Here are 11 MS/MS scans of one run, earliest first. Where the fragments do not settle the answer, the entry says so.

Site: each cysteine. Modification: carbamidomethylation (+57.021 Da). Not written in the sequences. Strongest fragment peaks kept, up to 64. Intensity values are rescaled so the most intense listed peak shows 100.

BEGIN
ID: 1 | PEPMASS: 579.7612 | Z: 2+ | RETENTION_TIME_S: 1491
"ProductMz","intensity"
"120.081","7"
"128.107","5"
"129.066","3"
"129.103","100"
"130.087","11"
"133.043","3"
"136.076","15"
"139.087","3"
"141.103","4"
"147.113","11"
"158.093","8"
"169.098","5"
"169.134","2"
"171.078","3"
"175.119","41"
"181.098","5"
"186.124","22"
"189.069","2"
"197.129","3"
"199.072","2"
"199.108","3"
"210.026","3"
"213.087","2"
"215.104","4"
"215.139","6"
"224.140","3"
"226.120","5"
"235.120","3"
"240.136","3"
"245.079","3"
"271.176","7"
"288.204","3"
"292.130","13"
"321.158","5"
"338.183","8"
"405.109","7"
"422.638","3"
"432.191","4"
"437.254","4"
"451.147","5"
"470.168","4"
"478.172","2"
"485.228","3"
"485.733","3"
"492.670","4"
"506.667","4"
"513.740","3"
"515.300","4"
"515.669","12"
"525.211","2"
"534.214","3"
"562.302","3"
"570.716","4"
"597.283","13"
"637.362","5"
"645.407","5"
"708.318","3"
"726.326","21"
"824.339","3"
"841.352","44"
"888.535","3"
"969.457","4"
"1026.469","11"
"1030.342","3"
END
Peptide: MGKDECVYR isolated at M+1 [very high]
Matched intensity: 39% | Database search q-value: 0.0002 | Species: Treponema denticola
Labelled peaks: 841.352 y6; 175.119 y1; 726.326 y5; 136.076 imm. Y; 597.283 y4; 1026.469 y8; 338.183 y2; 158.093 y1-NH3; 405.109 internal DEC; 321.158 y2-NH3; 969.457 y7; 432.191 b4; 437.254 y3; 513.740 y8 2+; 708.318 y5-H2O; 133.043 imm. C(cam); 485.733 y7 2+ isotope; 485.228 y7 2+; 189.069 b2

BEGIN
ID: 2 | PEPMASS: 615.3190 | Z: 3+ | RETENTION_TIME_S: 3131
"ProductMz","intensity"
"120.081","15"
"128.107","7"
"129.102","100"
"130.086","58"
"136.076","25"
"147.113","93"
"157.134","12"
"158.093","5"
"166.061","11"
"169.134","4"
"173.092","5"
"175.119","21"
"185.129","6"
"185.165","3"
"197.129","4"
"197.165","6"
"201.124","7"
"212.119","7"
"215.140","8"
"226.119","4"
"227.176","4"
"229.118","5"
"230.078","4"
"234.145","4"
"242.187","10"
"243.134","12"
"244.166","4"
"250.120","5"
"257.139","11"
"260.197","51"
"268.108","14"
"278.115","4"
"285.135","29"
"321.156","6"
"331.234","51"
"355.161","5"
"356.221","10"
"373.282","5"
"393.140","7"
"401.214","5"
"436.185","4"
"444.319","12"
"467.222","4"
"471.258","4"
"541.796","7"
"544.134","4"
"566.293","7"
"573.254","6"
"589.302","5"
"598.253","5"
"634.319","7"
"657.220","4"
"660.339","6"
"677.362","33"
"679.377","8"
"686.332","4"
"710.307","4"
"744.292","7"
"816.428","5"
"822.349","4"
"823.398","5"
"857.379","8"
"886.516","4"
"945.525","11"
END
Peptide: unassigned

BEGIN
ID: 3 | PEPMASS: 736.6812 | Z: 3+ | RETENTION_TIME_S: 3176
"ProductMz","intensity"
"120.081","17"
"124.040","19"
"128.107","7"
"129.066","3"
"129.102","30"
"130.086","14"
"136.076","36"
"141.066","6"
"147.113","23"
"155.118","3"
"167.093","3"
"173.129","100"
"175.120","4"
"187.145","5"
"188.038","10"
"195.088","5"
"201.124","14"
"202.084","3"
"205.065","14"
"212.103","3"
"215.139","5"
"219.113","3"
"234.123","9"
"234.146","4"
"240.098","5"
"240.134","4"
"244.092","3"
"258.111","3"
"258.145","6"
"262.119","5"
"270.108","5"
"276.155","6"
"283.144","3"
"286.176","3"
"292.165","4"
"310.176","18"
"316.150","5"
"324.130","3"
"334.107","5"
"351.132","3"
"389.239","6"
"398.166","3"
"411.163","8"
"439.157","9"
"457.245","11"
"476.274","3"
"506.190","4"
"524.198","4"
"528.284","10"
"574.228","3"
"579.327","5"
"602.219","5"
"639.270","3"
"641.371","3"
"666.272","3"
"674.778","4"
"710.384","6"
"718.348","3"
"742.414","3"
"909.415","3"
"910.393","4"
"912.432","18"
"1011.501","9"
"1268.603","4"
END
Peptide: TVDEGHYKEYDQTIAFYK isolated at M+1 [very high]
Matched intensity: 61% | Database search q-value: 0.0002 | Species: Treponema denticola
Labelled peaks: 173.129 a2; 136.076 imm. Y; 129.102 y1-H2O; 147.113 y1; 310.176 y2; 120.081 imm. F; 130.086 y1-NH3; 201.124 b2; 457.245 y3; 528.284 y4; 439.157 internal DEGH; 258.145 internal KE; 195.088 internal GH; 215.139 internal TI; 187.145 internal TI-CO; 316.150 b3; 292.165 y2-H2O; 240.134 internal KE-H2O; 167.093 internal GH-CO; 641.371 y5; 742.414 y6; 286.176 internal TIA; 639.270 b6; 324.130 internal EGH; 219.113 internal AF; 244.092 internal DQ

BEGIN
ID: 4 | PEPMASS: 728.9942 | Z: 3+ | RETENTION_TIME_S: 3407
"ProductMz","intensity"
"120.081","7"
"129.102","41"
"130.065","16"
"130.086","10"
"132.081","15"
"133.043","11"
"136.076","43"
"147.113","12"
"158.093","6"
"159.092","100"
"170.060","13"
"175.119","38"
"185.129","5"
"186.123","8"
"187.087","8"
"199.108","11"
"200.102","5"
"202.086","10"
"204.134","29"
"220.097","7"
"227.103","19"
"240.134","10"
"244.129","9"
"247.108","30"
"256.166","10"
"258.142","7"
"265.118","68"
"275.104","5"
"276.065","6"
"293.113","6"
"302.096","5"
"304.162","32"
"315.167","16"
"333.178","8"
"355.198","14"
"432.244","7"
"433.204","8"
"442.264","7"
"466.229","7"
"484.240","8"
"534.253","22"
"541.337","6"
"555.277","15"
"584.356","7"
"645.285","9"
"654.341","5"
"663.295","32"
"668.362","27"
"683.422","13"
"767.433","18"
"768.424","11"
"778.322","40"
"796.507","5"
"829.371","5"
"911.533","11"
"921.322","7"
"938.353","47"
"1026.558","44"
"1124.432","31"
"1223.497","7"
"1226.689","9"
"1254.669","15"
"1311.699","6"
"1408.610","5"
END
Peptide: EYPEKEALVWCDETEER isolated at M+2 [very high]
Matched intensity: 59% | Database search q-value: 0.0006 | Species: Treponema denticola
Labelled peaks: 159.092 imm. W; 265.118 a2; 938.353 y7; 136.076 imm. Y; 778.322 y6; 175.119 y1; 304.162 y2; 663.295 y5; 1124.432 y8; 668.362 internal PEKEAL; 534.253 y4; 227.103 internal PE; 555.277 internal PEKEA; 355.198 internal PEK; 133.043 imm. C(cam); 199.108 internal PE-CO; 645.285 y5-H2O; 433.204 y3; 484.240 internal PEKE; 1223.497 y9; 442.264 internal KEAL; 921.322 y7-NH3; 293.113 b2; 276.065 internal CD; 158.093 y1-NH3; 275.104 b2-H2O; 829.371 b7-H2O; 185.129 internal AL

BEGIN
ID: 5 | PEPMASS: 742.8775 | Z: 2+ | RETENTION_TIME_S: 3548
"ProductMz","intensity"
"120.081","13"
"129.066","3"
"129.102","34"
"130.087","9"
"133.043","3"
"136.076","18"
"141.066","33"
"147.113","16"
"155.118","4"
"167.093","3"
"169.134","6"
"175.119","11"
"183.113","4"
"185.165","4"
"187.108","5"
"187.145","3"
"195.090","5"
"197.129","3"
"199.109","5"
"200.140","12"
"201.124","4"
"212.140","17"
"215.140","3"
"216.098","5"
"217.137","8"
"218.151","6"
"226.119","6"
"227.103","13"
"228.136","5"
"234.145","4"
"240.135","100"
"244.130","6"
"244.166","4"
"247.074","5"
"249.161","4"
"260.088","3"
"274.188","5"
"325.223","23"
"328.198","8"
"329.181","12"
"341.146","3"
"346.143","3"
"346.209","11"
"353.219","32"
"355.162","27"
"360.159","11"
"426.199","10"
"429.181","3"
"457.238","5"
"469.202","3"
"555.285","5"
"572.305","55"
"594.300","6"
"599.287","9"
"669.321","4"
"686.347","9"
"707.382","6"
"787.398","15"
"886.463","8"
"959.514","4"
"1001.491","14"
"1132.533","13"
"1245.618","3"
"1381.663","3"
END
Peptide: (+26.02)-GGVIMDVTNPEQAK [high]
Matched intensity: 77% | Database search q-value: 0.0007 | Species: Treponema denticola
Labelled peaks: 240.135 b3; 572.305 y5; 129.102 y1-H2O; 141.066 b2; 353.219 b4; 355.162 internal PEQ; 325.223 a4; 212.140 a3; 147.113 y1; 787.398 y7; 1001.491 y9; 1132.533 y10; 227.103 internal PE; 329.181 y3-NH3; 200.140 y2-H2O; 346.209 y3; 360.159 internal IMD; 426.199 internal PEQA; 686.347 y6; 130.087 y1-NH3; 599.287 b6; 328.198 y3-H2O; 886.463 y8; 218.151 y2; 247.074 internal MD; 457.238 y4-H2O; 216.098 internal TN; 199.109 internal PE-CO; 669.321 y6-NH3; 201.124 y2-NH3; 346.143 internal MDV; 469.202 internal NPEQ; 1245.618 y11; 341.146 internal NPE

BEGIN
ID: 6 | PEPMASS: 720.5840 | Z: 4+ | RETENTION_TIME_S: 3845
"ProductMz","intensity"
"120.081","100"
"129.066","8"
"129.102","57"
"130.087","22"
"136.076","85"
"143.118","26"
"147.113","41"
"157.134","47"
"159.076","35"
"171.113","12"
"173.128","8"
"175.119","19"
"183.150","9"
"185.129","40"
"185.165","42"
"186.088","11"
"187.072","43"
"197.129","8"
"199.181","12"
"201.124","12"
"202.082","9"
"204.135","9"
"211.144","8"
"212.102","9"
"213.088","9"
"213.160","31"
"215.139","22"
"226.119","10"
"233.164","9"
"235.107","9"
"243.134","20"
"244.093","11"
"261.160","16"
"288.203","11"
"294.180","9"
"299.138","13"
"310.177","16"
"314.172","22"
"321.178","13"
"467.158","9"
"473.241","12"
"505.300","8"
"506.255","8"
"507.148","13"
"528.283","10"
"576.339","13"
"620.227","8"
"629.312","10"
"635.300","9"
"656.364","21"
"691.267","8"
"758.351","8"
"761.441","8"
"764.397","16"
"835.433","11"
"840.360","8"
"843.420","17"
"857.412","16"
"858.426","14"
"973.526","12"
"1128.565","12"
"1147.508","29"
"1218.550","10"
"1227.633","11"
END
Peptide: LIDHASGYFDQEAGDFHSYHIYYK isolated at M+3 [low]
Labelled peaks: 120.081 imm. F; 136.076 imm. Y; 129.102 y1-H2O; 147.113 y1; 130.087 y1-NH3; 310.177 y2; 857.412 b8; 473.241 y3; 199.181 a2; 244.093 internal AGD; 629.312 y9 2+

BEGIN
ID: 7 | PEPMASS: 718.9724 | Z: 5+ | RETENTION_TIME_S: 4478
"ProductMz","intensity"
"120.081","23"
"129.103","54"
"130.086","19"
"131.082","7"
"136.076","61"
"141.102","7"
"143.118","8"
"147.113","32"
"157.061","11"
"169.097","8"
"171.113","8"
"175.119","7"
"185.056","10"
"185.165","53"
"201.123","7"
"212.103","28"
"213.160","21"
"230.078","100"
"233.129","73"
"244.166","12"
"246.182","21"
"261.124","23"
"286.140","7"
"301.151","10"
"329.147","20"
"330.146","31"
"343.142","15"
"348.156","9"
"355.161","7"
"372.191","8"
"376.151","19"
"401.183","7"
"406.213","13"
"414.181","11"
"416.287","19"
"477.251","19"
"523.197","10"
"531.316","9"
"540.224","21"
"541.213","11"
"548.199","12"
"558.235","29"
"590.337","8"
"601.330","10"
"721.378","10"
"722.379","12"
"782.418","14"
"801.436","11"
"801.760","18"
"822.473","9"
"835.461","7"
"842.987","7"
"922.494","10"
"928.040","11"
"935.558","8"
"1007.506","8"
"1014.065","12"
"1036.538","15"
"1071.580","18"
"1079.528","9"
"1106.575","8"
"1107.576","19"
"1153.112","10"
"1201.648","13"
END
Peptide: LVPNMAGSPYSAPYDGDGLLLKEHELYKDGIVK isolated at M+1 [high]
Matched intensity: 55% | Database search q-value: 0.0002 | Species: Treponema denticola
Labelled peaks: 230.078 internal GDG; 136.076 imm. Y; 129.103 y1-H2O; 185.165 a2; 147.113 y1; 330.146 internal SPY-H2O; 558.235 internal PNMAGS; 213.160 b2; 246.182 y2; 376.151 internal PYD; 416.287 y4; 130.086 y1-NH3; 1071.580 y19 2+; 343.142 internal PNM; 548.199 internal PYDGD; 1014.065 y18 2+; 928.040 y16 2+; 414.181 internal PNMA; 601.330 y10 2+; 301.151 internal KDG; 1153.112 y20 2+; 531.316 y5; 348.156 internal SPY; 822.473 y7; 935.558 y8; 842.987 y14 2+; 286.140 internal DGL

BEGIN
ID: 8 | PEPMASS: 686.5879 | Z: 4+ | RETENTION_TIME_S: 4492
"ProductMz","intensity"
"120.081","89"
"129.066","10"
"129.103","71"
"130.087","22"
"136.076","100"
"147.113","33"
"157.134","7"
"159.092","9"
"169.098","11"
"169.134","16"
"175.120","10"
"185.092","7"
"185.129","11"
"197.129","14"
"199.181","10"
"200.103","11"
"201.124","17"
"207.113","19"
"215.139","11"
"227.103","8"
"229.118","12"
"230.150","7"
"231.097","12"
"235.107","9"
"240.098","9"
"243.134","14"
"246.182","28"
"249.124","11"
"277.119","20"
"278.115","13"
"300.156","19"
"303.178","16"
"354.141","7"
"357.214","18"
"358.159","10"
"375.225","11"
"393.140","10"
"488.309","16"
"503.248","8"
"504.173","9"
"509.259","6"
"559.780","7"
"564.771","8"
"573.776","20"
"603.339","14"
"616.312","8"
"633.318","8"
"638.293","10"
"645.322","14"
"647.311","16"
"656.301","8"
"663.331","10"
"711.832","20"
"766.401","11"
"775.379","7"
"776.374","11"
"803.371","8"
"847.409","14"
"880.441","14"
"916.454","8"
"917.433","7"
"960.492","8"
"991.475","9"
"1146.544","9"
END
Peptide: TKDSSHFLTEFELAQQNYDIEVK isolated at M+1 [very high]
Matched intensity: 74% | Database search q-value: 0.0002 | Species: Treponema denticola
Labelled peaks: 136.076 imm. Y; 120.081 imm. F; 129.103 y1-H2O; 147.113 y1; 246.182 y2; 130.087 y1-NH3; 711.832 b12 2+; 573.776 b10 2+; 277.119 internal EF; 357.214 y3-H2O; 201.124 internal DI-CO; 647.311 b11 2+; 488.309 y4; 243.134 internal EL; 197.129 internal LT-H2O; 880.441 y7; 603.339 y5; 278.115 internal NY; 229.118 internal DI; 231.097 internal TE; 185.129 internal LA; 215.139 internal LT; 249.124 internal EF-CO; 375.225 y3; 766.401 y6; 200.103 internal AQ; 358.159 internal DIE; 393.140 internal NYD; 638.293 b6-H2O; 1146.544 b10; 991.475 y8-NH3; 564.771 b10-H2O 2+; 656.301 b6; 803.371 b7; 916.454 b8; 775.379 a7; 230.150 b2; 559.780 y9-H2O 2+; 157.134 internal LA-CO; 509.259 b9 2+

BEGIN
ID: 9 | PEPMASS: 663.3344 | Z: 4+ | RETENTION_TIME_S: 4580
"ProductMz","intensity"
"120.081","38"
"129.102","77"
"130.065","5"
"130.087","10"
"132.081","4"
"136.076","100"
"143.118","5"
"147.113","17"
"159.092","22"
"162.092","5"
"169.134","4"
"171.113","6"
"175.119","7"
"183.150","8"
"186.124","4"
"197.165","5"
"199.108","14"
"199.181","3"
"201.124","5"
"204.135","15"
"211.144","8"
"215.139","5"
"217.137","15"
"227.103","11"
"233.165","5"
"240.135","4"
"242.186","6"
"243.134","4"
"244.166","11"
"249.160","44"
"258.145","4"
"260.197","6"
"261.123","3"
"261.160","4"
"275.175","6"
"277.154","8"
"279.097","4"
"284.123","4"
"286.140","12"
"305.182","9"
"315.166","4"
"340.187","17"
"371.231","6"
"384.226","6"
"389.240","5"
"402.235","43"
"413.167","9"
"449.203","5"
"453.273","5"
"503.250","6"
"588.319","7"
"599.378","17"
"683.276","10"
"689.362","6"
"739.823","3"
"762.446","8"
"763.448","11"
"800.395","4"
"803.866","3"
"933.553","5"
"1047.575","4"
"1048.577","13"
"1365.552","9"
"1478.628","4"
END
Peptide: KIPEGEFMEMREEILQTWPTGK isolated at M+1 [high]
Matched intensity: 40% | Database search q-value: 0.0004 | Species: Treponema denticola
Labelled peaks: 129.102 y1-H2O; 402.235 y4; 120.081 imm. F; 159.092 imm. W; 340.187 internal IPE; 147.113 y1; 204.135 y2; 130.087 y1-NH3; 305.182 y3; 413.167 internal PEGE; 588.319 y5; 689.362 y6; 242.186 b2; 384.226 y4-H2O; 186.124 y2-H2O; 800.395 y7-NH3; 284.123 internal PEG; 803.866 b13 2+

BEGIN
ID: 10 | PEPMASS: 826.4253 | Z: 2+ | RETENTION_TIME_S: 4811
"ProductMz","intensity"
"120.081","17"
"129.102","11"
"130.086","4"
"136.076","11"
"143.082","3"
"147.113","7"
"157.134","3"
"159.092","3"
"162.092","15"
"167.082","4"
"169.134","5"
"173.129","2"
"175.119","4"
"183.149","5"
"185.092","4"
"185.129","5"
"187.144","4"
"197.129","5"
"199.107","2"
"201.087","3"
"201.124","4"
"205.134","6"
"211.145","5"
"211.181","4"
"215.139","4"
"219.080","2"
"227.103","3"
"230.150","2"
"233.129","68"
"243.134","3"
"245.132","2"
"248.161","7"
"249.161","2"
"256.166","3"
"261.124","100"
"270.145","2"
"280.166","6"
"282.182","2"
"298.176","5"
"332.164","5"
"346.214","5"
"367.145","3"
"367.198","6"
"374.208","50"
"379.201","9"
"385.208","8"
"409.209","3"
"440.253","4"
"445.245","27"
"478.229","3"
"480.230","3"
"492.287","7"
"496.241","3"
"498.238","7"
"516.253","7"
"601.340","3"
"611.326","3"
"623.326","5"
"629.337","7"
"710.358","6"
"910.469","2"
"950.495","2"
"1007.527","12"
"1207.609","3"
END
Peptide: (+26.02)-YALAAEPSLSMIMTK [high]
Matched intensity: 79% | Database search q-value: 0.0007 | Species: Treponema denticola
Labelled peaks: 261.124 b2; 233.129 a2; 374.208 b3; 445.245 b4; 162.092 a1; 1007.527 y9; 136.076 imm. Y; 129.102 y1-H2O; 379.201 y3; 385.208 internal LAAE; 492.287 y4; 248.161 y2; 147.113 y1; 516.253 internal PSLSM; 629.337 internal PSLSMI; 280.166 internal PSL-H2O; 710.358 y6; 185.129 internal AL; 346.214 a3; 332.164 internal LSM; 298.176 internal PSL; 623.326 y5; 185.092 internal PS; 167.082 internal PS-H2O; 130.086 y1-NH3; 201.124 internal SL; 201.087 internal AE; 1207.609 y11; 256.166 internal ALA; 157.134 internal AL-CO; 227.103 internal EP; 143.082 internal AA; 245.132 internal MI; 910.469 y8; 219.080 internal SM; 199.107 internal EP-CO; 173.129 internal SL-CO; 230.150 y2-H2O

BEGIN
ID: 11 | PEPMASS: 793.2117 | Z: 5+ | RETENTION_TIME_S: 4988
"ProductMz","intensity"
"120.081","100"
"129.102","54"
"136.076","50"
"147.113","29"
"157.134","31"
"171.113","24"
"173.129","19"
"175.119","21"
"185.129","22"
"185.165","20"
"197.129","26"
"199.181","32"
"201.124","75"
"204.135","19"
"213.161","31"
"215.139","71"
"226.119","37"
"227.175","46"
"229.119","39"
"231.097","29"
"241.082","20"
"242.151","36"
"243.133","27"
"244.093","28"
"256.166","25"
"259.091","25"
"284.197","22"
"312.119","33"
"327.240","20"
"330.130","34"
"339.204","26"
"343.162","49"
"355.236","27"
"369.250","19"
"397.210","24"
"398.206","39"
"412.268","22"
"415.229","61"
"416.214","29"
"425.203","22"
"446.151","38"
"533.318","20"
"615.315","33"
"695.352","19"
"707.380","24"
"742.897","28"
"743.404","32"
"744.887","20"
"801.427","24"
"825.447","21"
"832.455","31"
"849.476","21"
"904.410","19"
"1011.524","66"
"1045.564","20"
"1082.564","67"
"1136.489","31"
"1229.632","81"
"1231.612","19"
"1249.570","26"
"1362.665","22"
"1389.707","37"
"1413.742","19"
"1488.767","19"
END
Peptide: EIMNEEKDFLISDNEVMLLLVAAIFAGEDINAHKK isolated at M+2 [high]
Matched intensity: 46% | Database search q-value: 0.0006 | Species: Treponema denticola
Labelled peaks: 120.081 imm. F; 1229.632 y11; 215.139 a2; 1082.564 y10; 1011.524 y9; 129.102 y1-H2O; 343.162 internal NEV; 446.151 internal SDNE; 242.151 y4 2+; 615.315 y11 2+; 743.404 y14 2+ isotope; 1136.489 b9; 147.113 y1; 742.897 y14 2+; 355.236 internal LVAA; 243.133 b2; 1249.570 b10; 256.166 internal AAI; 707.380 y13 2+; 412.268 y3; 284.197 internal LVA; 1362.665 b11; 825.447 y7; 904.410 b15 2+; 1413.742 y13

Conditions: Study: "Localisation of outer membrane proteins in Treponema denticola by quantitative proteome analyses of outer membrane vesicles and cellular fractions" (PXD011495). Sample from Treponema denticola ATCC 35405. Sample conditions: strain: ATCC 35405. Cleavage enzyme: trypsin. Recorded with HCD fragmentation (instrument: Q Exactive).